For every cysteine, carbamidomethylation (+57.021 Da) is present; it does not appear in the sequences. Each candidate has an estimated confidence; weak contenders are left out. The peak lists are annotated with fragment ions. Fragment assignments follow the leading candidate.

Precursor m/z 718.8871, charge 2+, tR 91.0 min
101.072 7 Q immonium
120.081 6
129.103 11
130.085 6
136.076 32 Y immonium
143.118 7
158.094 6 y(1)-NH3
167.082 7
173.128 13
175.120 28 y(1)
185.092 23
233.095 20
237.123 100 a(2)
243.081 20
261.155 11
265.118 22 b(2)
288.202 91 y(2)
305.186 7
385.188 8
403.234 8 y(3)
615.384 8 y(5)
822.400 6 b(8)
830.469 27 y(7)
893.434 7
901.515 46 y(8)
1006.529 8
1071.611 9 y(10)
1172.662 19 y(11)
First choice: TYTGLASQLVDLR (0.90)
Modifications: none | Elemental formula: C63H105N17O21 | Precursor mass error: -5.2 ppm | Share of listed intensity explained: 73% | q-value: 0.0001

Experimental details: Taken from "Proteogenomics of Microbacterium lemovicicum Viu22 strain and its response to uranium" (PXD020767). The sample analysed here came from Microbacterium sp. LEw-1055. Experimental condition: strain: Viu22. The protein sample was treated with trypsin for digestion. Run on Q Exactive HF.